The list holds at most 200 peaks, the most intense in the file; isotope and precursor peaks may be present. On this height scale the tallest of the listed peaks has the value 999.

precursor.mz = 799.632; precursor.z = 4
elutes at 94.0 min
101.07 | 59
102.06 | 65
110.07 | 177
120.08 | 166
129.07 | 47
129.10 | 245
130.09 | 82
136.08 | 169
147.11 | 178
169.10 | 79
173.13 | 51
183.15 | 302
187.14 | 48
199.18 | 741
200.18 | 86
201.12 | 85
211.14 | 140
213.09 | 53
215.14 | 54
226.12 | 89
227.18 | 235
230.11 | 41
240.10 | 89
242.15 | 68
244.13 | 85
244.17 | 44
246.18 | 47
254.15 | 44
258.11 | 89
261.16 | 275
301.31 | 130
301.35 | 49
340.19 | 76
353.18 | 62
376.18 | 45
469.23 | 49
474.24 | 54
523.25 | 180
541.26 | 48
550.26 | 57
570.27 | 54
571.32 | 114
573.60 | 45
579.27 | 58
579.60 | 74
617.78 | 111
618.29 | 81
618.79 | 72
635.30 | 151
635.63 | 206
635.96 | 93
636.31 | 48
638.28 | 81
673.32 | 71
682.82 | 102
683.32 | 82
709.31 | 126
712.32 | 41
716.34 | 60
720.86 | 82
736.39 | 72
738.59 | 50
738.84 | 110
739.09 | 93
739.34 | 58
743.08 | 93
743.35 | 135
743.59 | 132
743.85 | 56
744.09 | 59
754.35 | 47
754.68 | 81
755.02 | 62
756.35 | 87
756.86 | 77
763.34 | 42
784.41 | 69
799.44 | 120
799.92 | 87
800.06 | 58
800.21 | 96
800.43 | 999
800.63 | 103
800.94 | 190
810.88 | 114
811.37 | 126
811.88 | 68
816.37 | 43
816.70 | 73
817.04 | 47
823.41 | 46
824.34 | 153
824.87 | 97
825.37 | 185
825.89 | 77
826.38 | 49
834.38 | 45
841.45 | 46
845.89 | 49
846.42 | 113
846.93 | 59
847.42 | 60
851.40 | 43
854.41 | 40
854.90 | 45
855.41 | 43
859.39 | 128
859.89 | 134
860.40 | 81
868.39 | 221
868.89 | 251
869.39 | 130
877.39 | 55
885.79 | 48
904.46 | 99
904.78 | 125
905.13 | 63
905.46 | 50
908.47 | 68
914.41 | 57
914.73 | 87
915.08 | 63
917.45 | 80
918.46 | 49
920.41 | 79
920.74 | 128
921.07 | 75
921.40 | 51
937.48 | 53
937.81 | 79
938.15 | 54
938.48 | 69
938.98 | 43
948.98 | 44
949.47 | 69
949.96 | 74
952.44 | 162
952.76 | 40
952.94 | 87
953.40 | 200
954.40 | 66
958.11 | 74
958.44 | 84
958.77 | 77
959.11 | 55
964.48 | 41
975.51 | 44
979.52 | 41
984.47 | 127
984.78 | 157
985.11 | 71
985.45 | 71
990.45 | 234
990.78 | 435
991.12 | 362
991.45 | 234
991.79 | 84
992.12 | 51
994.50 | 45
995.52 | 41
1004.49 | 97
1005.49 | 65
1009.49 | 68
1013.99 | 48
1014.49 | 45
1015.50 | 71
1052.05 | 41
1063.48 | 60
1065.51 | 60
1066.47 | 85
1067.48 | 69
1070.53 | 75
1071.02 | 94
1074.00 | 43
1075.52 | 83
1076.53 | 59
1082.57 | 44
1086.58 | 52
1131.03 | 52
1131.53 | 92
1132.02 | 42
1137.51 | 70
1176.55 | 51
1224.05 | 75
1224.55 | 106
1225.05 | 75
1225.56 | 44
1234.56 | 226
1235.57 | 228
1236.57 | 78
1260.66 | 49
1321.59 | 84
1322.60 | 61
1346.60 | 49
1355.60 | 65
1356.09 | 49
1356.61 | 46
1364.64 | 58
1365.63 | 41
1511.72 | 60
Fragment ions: 102.06 immonium E, 110.07 immonium H, 120.08 immonium F, 129.10 y1-H2O, 130.09 y1-NH3, 136.08 immonium Y, 147.11 y1, 199.18 a2, 200.18 a2 isotope, 227.18 b2, 244.13 y2-NH3, 261.16 y2, 340.19 internal PLE, 376.18 y3, 469.23 internal PLEE, 523.25 y4, 617.78 y11 2+, 618.29 y11 2+ isotope, 618.79 y11 2+ 2nd isotope, 638.28 y5, 709.31 y6, 824.34 y7, 834.38 y20 3+, 859.39 y15-NH3 2+, 859.89 y15-NH3 2+ isotope, 860.40 y15-NH3 2+ 2nd isotope, 877.39 y21 3+, 920.41 y22 3+, 920.74 y22 3+ isotope, 921.07 y22 3+ 2nd isotope, 953.40 y8, 954.40 y8 isotope, 958.11 y23 3+, 958.44 y23 3+ isotope, 958.77 y23 3+ 2nd isotope, 959.11 y23 3+ 3rd isotope, 990.45 y24 3+, 990.78 y24 3+ isotope, 991.12 y24 3+ 2nd isotope, 1066.47 y9, 1067.48 y9 isotope, 1137.51 y10, 1234.56 y11, 1235.57 y11 isotope, 1236.57 y11 2nd isotope, 1321.59 y12, 1322.60 y12 isotope
Assignment: LLPLEEYYRFHEFHSPALEDADFDNK [firm]
Modifications: none
Explained intensity: 35%
Protein: EH domain-containing protein 3 (Ehd3, Q9QXY6)
Position in protein: 33-58
Precursor neutral mass: 3194.499 Da

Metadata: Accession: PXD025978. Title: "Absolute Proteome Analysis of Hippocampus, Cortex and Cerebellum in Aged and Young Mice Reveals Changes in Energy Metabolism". The biological source of the sample is Mus musculus. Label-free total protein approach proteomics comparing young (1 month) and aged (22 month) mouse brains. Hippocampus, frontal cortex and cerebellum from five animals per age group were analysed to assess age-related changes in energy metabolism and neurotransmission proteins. Conditions of this sample: strain: C57BL/10J; extract: SDS lysate, MED FASP LysC and trypsin digest. Protease: trypsin. Instrument and fragmentation method: Q Exactive HF, HCD.